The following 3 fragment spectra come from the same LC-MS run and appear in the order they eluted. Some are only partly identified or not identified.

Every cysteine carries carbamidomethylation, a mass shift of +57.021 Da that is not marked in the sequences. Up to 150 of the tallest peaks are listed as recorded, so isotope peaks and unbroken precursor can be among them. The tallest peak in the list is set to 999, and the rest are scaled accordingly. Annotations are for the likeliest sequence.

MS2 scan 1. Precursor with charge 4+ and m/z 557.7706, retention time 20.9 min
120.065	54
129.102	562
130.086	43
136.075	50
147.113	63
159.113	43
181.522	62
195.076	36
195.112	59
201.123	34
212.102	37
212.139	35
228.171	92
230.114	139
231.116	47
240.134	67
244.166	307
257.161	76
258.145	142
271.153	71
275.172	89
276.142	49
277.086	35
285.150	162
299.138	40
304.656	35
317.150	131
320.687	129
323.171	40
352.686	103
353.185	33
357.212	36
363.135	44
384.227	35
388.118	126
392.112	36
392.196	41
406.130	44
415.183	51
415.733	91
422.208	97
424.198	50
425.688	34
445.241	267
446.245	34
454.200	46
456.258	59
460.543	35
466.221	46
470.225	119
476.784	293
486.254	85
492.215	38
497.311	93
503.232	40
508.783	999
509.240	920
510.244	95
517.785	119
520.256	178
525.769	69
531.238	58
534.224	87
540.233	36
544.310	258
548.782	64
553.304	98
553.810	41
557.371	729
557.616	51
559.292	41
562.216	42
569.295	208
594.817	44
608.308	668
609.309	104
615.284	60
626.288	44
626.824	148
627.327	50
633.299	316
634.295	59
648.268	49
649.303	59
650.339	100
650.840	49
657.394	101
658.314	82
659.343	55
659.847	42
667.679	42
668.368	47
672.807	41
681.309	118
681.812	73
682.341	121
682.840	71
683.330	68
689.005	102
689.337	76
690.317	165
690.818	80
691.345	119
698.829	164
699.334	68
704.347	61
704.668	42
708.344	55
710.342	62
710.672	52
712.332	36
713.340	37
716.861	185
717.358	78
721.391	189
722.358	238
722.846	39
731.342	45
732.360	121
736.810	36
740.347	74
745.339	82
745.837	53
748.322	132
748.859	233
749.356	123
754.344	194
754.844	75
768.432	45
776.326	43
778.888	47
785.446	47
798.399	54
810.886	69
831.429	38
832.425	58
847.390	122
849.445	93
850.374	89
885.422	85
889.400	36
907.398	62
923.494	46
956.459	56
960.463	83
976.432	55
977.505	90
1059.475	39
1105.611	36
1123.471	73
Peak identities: y1-H2O = 129.102, y1-NH3 = 130.086, y1 = 147.113, b2 = 228.171, y2-H2O = 257.161, y2-NH3 = 258.145, y2 = 275.172, y5^2+ = 304.656, y6-NH3^2+ = 352.686, y6-NH3^2+ isotope = 353.185, b3 = 357.212, int SM[Oxidation]Q = 363.135, y3 = 422.208, y4-CH4SO = 445.241, y4-CH4SO isotope = 446.245, b11^3+ = 460.543, b4 = 486.254, y4-NH3 = 492.215, b12^3+ = 503.232, y4 = 509.240, y4 isotope = 510.244, y9-H2O^2+ = 544.310, y9^2+ = 553.304, y9^2+ isotope = 553.810, y5 = 608.308, y5 isotope = 609.309, b10^2+ = 626.288, y6-CH4SO = 657.394, b11-H2O^2+ = 681.309, b11-H2O^2+ isotope = 681.812, b11^2+ = 690.317, b11^2+ isotope = 690.818, y17^3+ = 710.342, y17^3+ isotope = 710.672, y6 = 721.391, b6-NH3 = 731.342, y12-NH3^2+ = 732.360, b12-H2O^2+ = 745.339, b12-H2O^2+ isotope = 745.837, b12^2+ = 754.344, b12^2+ isotope = 754.844, b13^2+ = 810.886, y7-H2O = 831.429, y7-NH3 = 832.425, y7 = 849.445, y8 = 977.505, y9 = 1105.611, b9 = 1123.471
Ranking:
1. VKEEM[Dioxidation]VDEMKQQLVSM[Oxidation]QK (0.45)
2. VKEEMVDEM[Dioxidation]KQQLVSM[Oxidation]QK (0.40)
Protein match: Uncharacterized protein (KIW84_064008, A0A9D4WBJ9)
Position in protein: 635-652
Precursor neutral mass: 2227.053 Da

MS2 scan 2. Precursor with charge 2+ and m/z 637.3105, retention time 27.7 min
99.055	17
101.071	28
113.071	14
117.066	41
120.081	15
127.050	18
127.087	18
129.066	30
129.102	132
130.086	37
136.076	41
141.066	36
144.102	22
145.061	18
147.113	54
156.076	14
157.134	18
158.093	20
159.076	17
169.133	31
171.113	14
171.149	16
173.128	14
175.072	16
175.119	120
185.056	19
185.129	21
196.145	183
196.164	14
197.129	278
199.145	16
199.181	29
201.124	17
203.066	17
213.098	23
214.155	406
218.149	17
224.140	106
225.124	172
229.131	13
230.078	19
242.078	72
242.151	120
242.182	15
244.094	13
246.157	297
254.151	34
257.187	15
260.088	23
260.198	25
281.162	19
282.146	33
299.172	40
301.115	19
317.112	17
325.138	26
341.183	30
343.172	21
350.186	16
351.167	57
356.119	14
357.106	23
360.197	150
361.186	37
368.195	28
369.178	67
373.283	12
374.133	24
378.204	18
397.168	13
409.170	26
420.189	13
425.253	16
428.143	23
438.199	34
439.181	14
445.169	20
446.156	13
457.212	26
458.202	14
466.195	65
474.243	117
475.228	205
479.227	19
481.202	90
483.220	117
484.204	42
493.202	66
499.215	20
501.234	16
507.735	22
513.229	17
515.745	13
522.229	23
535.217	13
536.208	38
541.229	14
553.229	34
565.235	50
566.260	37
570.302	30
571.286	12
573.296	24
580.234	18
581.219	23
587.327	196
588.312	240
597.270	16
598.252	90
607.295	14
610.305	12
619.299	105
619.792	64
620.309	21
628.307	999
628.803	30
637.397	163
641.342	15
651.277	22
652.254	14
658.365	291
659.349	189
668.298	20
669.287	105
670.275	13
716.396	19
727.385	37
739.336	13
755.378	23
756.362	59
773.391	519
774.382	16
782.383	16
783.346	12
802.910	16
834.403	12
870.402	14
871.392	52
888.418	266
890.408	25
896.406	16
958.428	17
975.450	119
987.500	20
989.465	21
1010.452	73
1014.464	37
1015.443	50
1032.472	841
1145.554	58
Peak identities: a1 = 101.071, int GS-CO = 117.066, int GS-H2O = 127.050, int GS = 145.061, int AL-CO = 157.134, y1-NH3 = 158.093, int LG = 171.113, int SD-CO = 175.072, y1 = 175.119, int SD-H2O = 185.056, int AL = 185.129, int SD = 203.066, a2 = 214.155, b2-H2O = 224.140, b2-NH3 = 225.124, y2-NH3 = 229.131, int DN = 230.078, int GSD-H2O = 242.078, b2 = 242.151, y2 = 246.157, int GSD = 260.088, b3-H2O = 281.162, b3-NH3 = 282.146, b3 = 299.172, int DNA = 301.115, int SDN = 317.112, y3-NH3 = 343.172, y3 = 360.197, b4-H2O = 368.195, b4-NH3 = 369.178, int GSDN = 374.133, y4-H2O = 457.212, y4-NH3 = 458.202, y4 = 475.228, y9-H2O^2+ = 479.227, b5-H2O = 483.220, b5-NH3 = 484.204, b5 = 501.234, y10-H2O^2+ = 507.735, y5-NH3 = 571.286, y5 = 588.312, b6-H2O = 597.270, b6-NH3 = 598.252, prec-H2O^2+ = 628.307, y6 = 659.349, b7-H2O = 668.298, b7-NH3 = 669.287, y7-NH3 = 756.362, y7 = 773.391, y8-H2O = 870.402, y8-NH3 = 871.392, y8 = 888.418, b9-H2O = 896.406, y9-NH3 = 958.428, y9 = 975.450, b10-H2O = 1010.452, y10-H2O = 1014.464, y10-NH3 = 1015.443, y10 = 1032.472, y11 = 1145.554
Ranking:
1. QLGSDNALN[Deamidated]NAR (0.75)
2. QLGSDNALNN[Deamidated]AR (0.15)
3. QLGSDN[Deamidated]ALNNAR (0.05)
Protein match: Small ribosomal subunit protein uS5c (KIW84_072995, A0A9D4ZVY5)
Position in protein: 275-286
Precursor neutral mass: 1272.606 Da

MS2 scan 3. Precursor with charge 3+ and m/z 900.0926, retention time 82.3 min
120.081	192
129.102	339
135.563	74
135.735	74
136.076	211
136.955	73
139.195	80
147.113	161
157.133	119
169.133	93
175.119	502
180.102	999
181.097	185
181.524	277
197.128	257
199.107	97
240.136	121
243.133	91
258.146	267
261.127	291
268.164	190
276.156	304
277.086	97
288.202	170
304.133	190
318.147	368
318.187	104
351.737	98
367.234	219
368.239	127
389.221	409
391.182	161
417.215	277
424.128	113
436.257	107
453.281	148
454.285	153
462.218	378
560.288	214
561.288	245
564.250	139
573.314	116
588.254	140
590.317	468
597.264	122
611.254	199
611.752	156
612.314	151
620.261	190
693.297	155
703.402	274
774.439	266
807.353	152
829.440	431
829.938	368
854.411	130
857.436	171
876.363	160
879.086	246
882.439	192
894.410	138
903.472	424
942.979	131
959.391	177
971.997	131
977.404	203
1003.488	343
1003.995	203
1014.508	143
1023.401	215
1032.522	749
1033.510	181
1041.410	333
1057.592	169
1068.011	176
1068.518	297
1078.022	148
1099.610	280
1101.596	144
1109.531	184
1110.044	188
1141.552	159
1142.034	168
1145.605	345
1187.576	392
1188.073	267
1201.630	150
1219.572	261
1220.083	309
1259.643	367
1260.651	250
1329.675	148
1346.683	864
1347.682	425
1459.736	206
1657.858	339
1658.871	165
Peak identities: y1-H2O = 129.102, y1 = 147.113, int PT-H2O = 181.097, b2-CH4SO = 197.128, int PT = 199.107, int LE = 243.133, y2-H2O = 258.146, b2 = 261.127, y2 = 276.156, int M[Oxidation]GV = 304.133, b3 = 318.147, a4 = 389.221, y3 = 391.182, b4 = 417.215, y4 = 462.218, y10^2+ = 573.314, y5 = 590.317, y6 = 703.402, y7 = 774.439, y15^2+ = 829.440, y15^2+ isotope = 829.938, prec-NH3^3+ = 894.410, y8 = 903.472, b10-CH4SO = 977.404, y9-H2O = 1014.508, b10-H2O = 1023.401, y9 = 1032.522, b10 = 1041.410, y21^2+ = 1141.552, y10 = 1145.605, y23^2+ = 1219.572, y23^2+ isotope = 1220.083, y11 = 1259.643, y11 isotope = 1260.651, y12-NH3 = 1329.675, y12 = 1346.683, y12 isotope = 1347.682, y13 = 1459.736, y15 = 1657.858, y15 isotope = 1658.871
Ranking:
1. LM[Oxidation]GVM[Dioxidation]EGGSMPTLSNLEEALKADEK (0.35)
2. LM[Oxidation]GVMEGGSM[Dioxidation]PTLSNLEEALKADEK (0.30)
3. LMGVM[Dioxidation]EGGSM[Oxidation]PTLSNLEEALKADEK (0.25)
Protein match: signal-recognition-particle GTPase (KIW84_031312, A0A9D4XQV9)
Position in protein: 500-524
Precursor neutral mass: 2697.256 Da

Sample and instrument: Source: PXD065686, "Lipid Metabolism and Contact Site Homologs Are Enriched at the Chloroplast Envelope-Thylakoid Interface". The biological material was derived from Lathyrus oleraceus. Conditions of this sample: material: chloroplast membrane fraction; extract: sucrose gradient membrane fraction, in-gel tryptic digest. The proteins were cleaved with trypsin. Spectra from Orbitrap Eclipse.